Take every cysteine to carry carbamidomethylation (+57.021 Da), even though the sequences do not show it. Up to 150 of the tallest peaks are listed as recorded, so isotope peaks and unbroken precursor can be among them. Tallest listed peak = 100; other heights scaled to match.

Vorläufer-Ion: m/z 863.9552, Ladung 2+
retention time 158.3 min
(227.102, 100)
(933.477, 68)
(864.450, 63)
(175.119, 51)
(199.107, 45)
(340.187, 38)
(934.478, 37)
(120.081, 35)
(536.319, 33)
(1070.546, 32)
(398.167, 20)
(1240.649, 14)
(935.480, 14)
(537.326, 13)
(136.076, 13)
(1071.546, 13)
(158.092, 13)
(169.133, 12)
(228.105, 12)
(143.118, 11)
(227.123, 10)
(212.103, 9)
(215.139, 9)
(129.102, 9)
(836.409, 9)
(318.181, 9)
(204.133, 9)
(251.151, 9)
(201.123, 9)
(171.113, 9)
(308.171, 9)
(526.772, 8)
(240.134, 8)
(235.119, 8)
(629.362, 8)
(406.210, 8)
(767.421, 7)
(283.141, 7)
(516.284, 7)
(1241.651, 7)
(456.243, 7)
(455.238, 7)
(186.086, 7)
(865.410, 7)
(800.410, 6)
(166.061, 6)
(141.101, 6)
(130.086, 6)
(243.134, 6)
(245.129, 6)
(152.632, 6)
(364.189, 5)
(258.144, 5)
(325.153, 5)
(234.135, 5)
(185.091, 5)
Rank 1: PEIFGLHPNADITFR
Match confidence: 0.99
Also possible: none
Molecular formula: C80H119N21O22; Intensity explained: 73%; Observed mass: 1725.896 Da
Peak identities:
227.102 b2
933.477 y8
175.119 y1
199.107 a2
340.187 b3
934.478 y8 isotope
120.081 imm F
536.319 y4
1070.546 y9
398.167 internal PNAD
1240.649 y11
935.480 y8 2nd isotope
537.326 y4 isotope
1071.546 y9 isotope
158.092 y1-NH3
228.105 b2 isotope
143.118 internal GL-CO
212.103 internal PN
215.139 internal IT
318.181 internal IFG
251.151 internal LH
171.113 internal GL
308.171 internal GLH
526.772 y9-H2O^2+
235.119 internal HP
406.210 y3-NH3
283.141 internal PNA
1241.651 y11 isotope
455.238 internal FGLH
186.086 internal NA
243.134 internal EI

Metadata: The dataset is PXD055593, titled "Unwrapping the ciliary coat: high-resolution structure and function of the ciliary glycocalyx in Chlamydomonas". Sample from Chlamydomonas reinhardtii. Conditions of this sample: strain: M32; genotype: wild type; material: isolated cilia. Cleaved with trypsin. MS/MS on Q Exactive HF, fragmentation by HCD.